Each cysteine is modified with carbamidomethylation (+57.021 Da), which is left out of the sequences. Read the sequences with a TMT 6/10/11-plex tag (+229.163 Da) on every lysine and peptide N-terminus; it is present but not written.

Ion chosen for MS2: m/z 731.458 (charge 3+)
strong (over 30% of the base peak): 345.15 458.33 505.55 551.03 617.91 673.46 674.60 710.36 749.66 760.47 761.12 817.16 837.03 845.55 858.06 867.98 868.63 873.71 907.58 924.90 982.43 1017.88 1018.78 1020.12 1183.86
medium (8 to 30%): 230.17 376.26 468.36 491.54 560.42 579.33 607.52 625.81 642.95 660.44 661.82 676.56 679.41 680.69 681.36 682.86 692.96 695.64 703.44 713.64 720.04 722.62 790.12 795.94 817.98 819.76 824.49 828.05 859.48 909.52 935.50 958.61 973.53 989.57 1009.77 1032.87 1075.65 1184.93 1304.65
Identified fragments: {"y1 +K": 376.26, "y3 +LA": 560.42, "y4 +L": 673.46, "y6 +GD": 845.55, "y7 +L": 958.61, "y9 +PQ": 1183.86, "y11²⁺ +PK": 819.76, "y12²⁺ +P": 867.98, "y12³⁺": 579.33, "y13²⁺ +L": 924.90, "b1 +D": 345.15, "b2 +L": 458.33, "b5 +PPK": 1009.77, "b5²⁺": 505.55, "b7²⁺ +PQ": 617.91, "b8²⁺ +L": 674.60, "b10²⁺ +GD": 760.47, "b11²⁺ +L": 817.16, "b12²⁺ +L": 873.71, "b13²⁺ +A": 909.52, "y9 M+1": 1184.93}
Potential peptides:
- DLPPKPQLGDLLAK	99%
Mods: only the fixed ones | Molecular formula: C93[13C]12H177N20[15N]3O26 | Calculated mass: 2191.3549 Da | Matched intensity: 44% | Backbone bonds with an ion: 10 of 13 | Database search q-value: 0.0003 | Residues the ladder does not order: P4-K5, P6-Q7, G9-D10

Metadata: Biological source: Homo sapiens. Sample details: fraction: 2. The proteins had been digested by trypsin. MS instrument: Orbitrap Fusion Lumos | fragmentation: CID. Expect fragment mass errors of up to 0.5 m/z.